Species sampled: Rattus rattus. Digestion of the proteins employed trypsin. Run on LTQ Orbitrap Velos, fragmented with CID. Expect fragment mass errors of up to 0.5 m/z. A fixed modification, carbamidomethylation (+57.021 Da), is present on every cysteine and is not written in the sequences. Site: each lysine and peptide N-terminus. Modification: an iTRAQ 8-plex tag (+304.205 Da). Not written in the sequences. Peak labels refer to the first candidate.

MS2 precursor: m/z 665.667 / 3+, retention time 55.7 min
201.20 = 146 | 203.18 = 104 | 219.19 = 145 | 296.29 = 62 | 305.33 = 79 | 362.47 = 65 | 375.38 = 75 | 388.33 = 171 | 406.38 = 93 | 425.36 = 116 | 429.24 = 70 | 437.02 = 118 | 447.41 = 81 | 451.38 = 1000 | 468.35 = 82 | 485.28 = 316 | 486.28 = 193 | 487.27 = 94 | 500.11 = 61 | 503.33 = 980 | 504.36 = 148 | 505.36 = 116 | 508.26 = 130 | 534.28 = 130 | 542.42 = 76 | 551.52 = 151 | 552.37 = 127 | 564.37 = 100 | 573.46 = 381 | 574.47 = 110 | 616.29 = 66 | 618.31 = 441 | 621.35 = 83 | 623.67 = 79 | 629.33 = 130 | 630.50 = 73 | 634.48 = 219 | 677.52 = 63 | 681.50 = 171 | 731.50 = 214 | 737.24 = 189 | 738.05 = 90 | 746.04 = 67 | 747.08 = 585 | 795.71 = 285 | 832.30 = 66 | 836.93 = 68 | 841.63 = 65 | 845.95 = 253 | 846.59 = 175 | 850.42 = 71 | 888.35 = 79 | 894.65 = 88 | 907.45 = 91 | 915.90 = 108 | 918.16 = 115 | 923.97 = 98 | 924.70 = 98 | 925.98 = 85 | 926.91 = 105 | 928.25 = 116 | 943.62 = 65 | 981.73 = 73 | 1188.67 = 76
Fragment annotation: no ion series assigned
Call: unidentified